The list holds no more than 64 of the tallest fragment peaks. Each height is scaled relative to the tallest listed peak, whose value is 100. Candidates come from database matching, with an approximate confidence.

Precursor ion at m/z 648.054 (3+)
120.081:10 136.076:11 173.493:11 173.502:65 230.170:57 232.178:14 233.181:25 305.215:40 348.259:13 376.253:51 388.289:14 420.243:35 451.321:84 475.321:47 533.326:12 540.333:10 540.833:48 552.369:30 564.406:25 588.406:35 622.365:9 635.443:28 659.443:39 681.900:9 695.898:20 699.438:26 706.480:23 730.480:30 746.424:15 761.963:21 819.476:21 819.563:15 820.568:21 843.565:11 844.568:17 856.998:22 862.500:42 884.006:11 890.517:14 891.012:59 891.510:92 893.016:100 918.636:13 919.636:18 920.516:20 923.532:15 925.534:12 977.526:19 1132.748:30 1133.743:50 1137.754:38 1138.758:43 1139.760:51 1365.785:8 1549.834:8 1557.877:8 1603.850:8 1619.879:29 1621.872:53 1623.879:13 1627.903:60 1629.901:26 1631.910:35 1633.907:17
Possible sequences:
- [TMTpro]-DLK[TMTpro]DYFTK[TMTpro]	very strong, 99%
Modified residues: a TMTpro tag on the N-terminus, a TMTpro tag on K3 and a TMTpro tag on K8 | Backbone bonds with an ion: 7 of 7 | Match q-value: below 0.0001 | From protein: Heterogeneous nuclear ribonucleoprotein A/B (Hnrnpab, Q99020) | Residues: 90-97 | Species: Mus musculus | Precursor neutral mass: 1941.140 Da | Order not shown by the fragments: none
Assignments: 120.081 = imm F, 136.076 = imm Y, 305.215 = whole tag, 420.243 = b1, 451.321 = y1, 533.326 = b2, 540.833 = b4^2+, 552.369 = y2, 622.365 = b5^2+, 695.898 = b6^2+, 699.438 = y3, 746.424 = b7^2+, 761.963 = y7^2+, 862.500 = y4, 977.526 = y5

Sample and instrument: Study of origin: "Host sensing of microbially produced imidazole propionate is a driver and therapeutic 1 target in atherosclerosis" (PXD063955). Sample: Mus musculus. enzyme=trypsin. Spectra were acquired by HCD fragmentation; the instrument was Orbitrap Fusion.